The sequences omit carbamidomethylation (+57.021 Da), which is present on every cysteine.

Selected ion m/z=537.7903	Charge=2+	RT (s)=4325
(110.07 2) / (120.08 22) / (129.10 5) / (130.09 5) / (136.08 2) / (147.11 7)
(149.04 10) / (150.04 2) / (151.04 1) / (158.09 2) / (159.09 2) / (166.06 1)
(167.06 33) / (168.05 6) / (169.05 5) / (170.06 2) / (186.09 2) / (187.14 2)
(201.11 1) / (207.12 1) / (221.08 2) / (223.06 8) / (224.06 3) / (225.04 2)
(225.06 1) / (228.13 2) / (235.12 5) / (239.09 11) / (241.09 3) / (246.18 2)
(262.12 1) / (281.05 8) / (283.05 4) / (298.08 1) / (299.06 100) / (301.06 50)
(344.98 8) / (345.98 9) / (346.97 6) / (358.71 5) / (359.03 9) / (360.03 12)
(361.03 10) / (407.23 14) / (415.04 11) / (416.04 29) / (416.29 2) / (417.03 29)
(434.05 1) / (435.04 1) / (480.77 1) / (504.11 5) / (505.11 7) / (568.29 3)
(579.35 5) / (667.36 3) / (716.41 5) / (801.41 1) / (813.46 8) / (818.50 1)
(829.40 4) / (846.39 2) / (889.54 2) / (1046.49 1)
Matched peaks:
147.11  y1 +K
246.18  y2 +V
416.29  y4 +GL
579.35  y5 +Y
716.41  y6 +H
358.71  y6++
813.46  y7 +P
407.23  y7++
480.77  y8++ +F
262.12  b3 +GGF
829.40  b8
129.10  y1-H2O
130.09  y1-NH3
801.41  a8
110.07  imm(H)
120.08  imm(F)
136.08  imm(Y)
Sequence: GGFPHYGLVK (95%)
Modified residues: none; Share of listed intensity explained: 18%; Cleavages seen: 7 of 9; From protein: 60s ribosomal protein l3 (A0A0F7SSD0); Species: Phaffia rhodozyma; Measured neutral mass: 1073.566 Da; Stretches of unproven order: G7-L8

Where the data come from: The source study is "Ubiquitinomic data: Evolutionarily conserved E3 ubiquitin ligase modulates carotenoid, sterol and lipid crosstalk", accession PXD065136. The specimen is from Phaffia rhodozyma. Experimental condition: strain: CBS 6938; genotype: wild type; material: cells; time: 12 h culture; extract: K-ε-GG ubiquitin remnant peptide enrichment. Digestion protease: trypsin. The spectra come from Q Exactive HF-X, and fragmentation was by HCD.